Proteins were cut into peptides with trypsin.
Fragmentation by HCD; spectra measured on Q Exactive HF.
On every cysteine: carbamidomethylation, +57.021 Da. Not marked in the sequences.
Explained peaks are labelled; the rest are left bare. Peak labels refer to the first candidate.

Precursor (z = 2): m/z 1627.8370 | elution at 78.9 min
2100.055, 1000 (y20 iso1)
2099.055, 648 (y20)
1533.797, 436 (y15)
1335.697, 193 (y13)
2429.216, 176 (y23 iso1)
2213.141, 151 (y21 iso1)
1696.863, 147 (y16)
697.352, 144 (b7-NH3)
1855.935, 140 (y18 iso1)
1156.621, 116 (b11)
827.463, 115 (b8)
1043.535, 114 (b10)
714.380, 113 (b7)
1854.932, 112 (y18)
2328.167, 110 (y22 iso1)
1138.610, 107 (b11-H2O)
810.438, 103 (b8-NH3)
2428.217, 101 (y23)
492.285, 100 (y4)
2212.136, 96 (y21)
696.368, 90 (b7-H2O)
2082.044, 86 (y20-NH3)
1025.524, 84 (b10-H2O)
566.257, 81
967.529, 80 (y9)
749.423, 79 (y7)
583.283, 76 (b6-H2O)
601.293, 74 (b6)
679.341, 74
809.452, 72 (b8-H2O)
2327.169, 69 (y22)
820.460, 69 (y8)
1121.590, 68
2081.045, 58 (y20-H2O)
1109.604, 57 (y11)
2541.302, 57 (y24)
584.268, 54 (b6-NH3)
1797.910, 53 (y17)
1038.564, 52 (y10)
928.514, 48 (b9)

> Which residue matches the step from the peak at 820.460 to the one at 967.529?
The observed gap, 147.069, agrees with the residue mass of phenylalanine (F), 147.068.

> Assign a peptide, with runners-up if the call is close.
GNQTSLLLTDLPFGTYPTPEAAFASAVTLMK 99%